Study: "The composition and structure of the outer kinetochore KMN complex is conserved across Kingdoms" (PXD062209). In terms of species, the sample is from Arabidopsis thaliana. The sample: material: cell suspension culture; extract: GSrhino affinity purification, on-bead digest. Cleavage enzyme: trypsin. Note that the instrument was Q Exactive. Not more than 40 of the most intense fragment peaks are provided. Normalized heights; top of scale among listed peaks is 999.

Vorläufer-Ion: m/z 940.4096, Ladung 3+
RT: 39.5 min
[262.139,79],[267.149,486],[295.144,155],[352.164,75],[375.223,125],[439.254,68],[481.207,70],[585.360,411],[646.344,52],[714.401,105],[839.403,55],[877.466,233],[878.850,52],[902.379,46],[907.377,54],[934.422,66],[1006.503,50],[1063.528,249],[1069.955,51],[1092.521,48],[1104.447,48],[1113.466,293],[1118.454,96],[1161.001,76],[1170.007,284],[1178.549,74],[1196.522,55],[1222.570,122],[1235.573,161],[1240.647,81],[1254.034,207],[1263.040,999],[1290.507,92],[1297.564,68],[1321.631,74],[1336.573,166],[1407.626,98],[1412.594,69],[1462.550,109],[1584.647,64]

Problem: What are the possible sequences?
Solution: FFGELSDREDTDGDGDGEYEPILDK
ID confidence: almost certain, 99%

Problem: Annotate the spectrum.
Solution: {"262.14": "y2", "267.15": "a2", "295.14": "b2", "352.16": "b3", "375.22": "y3", "439.25": "internal PILD", "481.21": "b4", "585.36": "y5", "714.40": "y6", "877.47": "y7", "878.85": "b16 2+", "1006.50": "y8", "1063.53": "y9", "1069.96": "y19 2+", "1113.47": "y20 2+", "1161.00": "y21-H2O 2+", "1170.01": "y21 2+", "1178.55": "y10", "1196.52": "b10", "1235.57": "y11", "1254.03": "y23-H2O 2+", "1263.04": "y23 2+", "1297.56": "b11", "1336.57": "y24 2+", "1407.63": "y13", "1412.59": "b12", "1584.65": "b14"}

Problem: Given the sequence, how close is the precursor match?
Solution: Using the theoretical m/z of 940.4104, one obtains an error of -0.8 ppm.

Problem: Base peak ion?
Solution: m/z 1263.040 is identified as y23 2+, representing the last 23 residues (GELSDREDTDGDGDGEYEPILDK), charge 2+.

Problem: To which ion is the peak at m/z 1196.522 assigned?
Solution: m/z 1196.522 is labelled b10, which refers to the first 10 residues (FFGELSDRED), charge 1+.